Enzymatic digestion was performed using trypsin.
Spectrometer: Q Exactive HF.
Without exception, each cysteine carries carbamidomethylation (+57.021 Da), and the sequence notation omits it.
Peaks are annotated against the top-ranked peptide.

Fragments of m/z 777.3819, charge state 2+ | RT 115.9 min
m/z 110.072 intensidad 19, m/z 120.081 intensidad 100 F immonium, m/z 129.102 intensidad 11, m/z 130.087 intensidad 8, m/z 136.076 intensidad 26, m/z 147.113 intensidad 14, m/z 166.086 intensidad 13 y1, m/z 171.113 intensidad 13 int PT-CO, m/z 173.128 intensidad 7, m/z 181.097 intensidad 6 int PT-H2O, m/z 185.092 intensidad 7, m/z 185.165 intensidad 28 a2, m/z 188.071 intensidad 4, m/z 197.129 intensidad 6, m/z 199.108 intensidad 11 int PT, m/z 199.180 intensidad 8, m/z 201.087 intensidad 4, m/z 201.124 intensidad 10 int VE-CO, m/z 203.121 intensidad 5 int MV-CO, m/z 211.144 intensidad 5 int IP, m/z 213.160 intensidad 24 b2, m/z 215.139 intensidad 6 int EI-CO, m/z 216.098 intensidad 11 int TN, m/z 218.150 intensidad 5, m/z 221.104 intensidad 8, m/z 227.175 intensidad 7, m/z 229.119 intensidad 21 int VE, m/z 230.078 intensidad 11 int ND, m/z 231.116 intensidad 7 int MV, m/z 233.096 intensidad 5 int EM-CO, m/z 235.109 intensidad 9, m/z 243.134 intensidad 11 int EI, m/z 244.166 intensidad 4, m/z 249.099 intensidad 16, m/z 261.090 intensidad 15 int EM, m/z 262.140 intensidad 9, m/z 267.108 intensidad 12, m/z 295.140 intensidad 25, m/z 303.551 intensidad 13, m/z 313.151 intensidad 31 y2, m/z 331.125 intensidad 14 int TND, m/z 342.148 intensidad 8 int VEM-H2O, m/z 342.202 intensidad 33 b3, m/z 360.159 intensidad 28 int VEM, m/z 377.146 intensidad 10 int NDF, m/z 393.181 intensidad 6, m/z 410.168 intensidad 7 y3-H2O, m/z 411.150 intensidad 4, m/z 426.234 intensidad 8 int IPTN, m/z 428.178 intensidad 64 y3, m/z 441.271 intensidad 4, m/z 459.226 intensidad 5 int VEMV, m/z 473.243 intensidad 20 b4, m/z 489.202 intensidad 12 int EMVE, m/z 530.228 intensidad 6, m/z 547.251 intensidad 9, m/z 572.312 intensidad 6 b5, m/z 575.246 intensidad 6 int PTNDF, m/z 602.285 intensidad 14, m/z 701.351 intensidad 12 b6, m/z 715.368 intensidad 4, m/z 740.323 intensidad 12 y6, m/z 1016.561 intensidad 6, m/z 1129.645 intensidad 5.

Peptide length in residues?
The peptide has 13 residues.

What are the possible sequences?
LVEMVEIPTNDFF (firm, 99%)

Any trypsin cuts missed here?
None present.